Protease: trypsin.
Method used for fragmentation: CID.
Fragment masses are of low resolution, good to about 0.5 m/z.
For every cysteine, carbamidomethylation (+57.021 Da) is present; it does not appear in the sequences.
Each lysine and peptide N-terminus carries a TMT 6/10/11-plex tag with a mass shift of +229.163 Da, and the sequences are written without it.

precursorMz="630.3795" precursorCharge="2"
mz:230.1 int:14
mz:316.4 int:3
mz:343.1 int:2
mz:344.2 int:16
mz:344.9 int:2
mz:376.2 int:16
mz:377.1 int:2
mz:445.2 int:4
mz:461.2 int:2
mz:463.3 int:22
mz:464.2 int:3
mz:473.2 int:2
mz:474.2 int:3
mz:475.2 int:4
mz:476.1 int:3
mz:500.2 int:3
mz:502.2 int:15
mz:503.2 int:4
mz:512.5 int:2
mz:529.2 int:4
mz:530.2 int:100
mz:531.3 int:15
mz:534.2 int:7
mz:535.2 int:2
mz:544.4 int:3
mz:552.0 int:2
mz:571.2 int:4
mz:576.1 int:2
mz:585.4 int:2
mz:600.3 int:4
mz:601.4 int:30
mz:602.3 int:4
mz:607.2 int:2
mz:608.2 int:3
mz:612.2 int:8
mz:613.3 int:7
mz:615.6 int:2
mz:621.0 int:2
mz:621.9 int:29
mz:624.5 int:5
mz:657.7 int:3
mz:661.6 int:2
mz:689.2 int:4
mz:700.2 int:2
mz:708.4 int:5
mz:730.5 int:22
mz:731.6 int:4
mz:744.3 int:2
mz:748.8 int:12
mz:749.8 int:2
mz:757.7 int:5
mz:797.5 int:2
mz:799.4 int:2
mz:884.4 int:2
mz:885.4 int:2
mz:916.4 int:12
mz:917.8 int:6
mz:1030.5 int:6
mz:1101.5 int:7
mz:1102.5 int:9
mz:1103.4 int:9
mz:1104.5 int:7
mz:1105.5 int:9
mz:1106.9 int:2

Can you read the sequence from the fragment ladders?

Precursor m/z 630.3795 at 2+ works out to 1258.744 Da neutral mass.

The y series goes from the C-terminus, and its starting value is water plus a proton (19.018):
y1 376.2: +357.2 = K(+229.16)
y2 463.3: +87.1 = S
y3 534.2: +70.9 = A
y5 730.5: +196.3 = possibly P + V (order not shown)
y6 916.4: +185.9 = W
Last y -> MH+ (whole peptide): 343.4 = N with the terminal +229.16

b fragments, read from the N-terminus, starting with one proton (1.007):
b1 344.2: +343.2 = N with the terminal +229.16
b2 530.2: +186.0 = W
b ion 797.5: +267.3 = an unread stretch
From: last b ion; to: whole peptide (MH+ - H2O); difference: 444.2 = possibly K(+229.16) + S (order not shown)

Result: NW(196.3 Da)ASK, incomplete where a mass is shown.

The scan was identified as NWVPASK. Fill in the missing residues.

The gap of 196.3 is VP, calculated 196.121.
Its calculated mass is 1258.744 Da, and the precursor gives 1258.744.

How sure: 98%
Peaks accounted for: 344.2 [b1], 376.2 [y1], 377.1 [y1 13C], 445.2 [y2-H2O], 463.3 [y2], 464.2 [y2 13C], 502.2 [a2], 530.2 [b2], 531.3 [b2 13C], 534.2 [y3], 535.2 [y3 13C], 601.4 [a3], 612.2 [b3-NH3], 708.4 [b4-H2O], 730.5 [y5], 731.6 [y5 13C], 797.5 [b5], 916.4 [y6]